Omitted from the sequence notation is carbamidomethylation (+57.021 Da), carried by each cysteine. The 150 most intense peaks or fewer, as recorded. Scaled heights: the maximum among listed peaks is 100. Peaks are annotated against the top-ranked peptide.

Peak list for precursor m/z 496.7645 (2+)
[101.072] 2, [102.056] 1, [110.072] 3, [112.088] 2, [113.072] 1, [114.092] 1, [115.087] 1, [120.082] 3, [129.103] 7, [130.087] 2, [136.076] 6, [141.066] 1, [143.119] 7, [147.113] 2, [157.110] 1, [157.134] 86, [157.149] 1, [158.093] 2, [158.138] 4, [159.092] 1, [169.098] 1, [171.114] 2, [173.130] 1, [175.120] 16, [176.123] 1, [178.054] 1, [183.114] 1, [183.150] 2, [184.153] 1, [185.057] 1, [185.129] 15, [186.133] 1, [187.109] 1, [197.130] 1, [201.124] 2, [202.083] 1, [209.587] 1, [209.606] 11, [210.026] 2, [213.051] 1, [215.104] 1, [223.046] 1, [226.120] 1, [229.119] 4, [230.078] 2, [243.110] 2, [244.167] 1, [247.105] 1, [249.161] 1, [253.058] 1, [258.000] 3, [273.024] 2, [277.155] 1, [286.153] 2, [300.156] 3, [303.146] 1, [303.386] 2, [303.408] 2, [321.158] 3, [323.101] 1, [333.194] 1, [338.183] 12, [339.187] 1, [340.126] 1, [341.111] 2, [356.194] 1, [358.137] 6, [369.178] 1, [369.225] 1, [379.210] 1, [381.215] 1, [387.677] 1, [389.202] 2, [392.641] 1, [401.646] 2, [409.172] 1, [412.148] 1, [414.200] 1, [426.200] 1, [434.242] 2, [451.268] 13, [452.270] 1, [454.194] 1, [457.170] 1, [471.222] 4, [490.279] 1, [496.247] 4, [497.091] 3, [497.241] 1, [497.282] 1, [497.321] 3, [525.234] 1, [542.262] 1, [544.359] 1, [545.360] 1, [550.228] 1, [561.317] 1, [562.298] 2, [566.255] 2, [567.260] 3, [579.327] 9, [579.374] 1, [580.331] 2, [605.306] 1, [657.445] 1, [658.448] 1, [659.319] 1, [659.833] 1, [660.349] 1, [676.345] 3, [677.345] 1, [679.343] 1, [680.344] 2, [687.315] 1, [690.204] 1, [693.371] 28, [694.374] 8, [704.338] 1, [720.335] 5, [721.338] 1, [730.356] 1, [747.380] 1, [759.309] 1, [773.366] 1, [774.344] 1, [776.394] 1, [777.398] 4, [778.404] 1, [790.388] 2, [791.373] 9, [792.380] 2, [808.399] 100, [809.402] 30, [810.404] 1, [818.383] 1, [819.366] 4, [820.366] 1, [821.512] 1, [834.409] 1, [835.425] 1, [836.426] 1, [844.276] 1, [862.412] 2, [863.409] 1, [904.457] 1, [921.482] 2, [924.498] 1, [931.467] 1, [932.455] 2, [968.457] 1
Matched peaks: 175.12 is y1 +R | 338.18 is y2 +Y | 451.27 is y3 +L | 579.33 is y4 +Q | 693.37 is y5 +N | 808.40 is y6 +D | 921.48 is y7 +I | 185.13 is b2 +AI | 300.16 is b3 +D | 414.20 is b4 +N | 542.26 is b5 +Q | 157.11 is y1-H2O | 158.09 is y1-NH3 | 321.16 is y2-NH3 | 434.24 is y3-NH3 | 561.32 is y4-H2O | 562.30 is y4-NH3 | 676.35 is y5-NH3 | 790.39 is y6-H2O | 791.37 is y6-NH3 | 904.46 is y7-NH3 | 525.23 is b5-NH3 | 157.13 is a2 | 201.12 is int(ID-CO) | 202.08 is int(DN-CO) | 229.12 is int(ID) | 230.08 is int(DN) | 243.11 is int(NQ) | 249.16 is int(LY-CO) | 277.16 is int(LY) | 356.19 is int(NQL) | 358.14 is int(DNQ) | 471.22 is int(IDNQ) | 101.07 is Imm-Q | 112.09 is Imm-R-NH3 | 136.08 is Imm-Y | 158.14 is a2 M+1 | 176.12 is y1 M+1 | 186.13 is b2 M+1 | 339.19 is y2 M+1 | 452.27 is y3 M+1 | 580.33 is y4 M+1 | 677.35 is y5-NH3 M+1 | 694.37 is y5 M+1 | 792.38 is y6-NH3 M+1 | 809.40 is y6 M+1 | 810.40 is y6 M+2
Best candidate: AIDNQLYR
Reliability: 0.99
Close rivals: none in contention
Molecular formula: C43H69N13O14
Bond coverage: 7 of 7
Protein: Mucin 26B (Muc26B, Q9VMG7)
Observed mass: 991.514 Da
Order taken from the database: none

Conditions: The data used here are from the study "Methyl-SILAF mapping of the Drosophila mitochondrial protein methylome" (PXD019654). The analysed material came from Drosophila melanogaster. Cleaved with trypsin. Precursor fragmentation: HCD.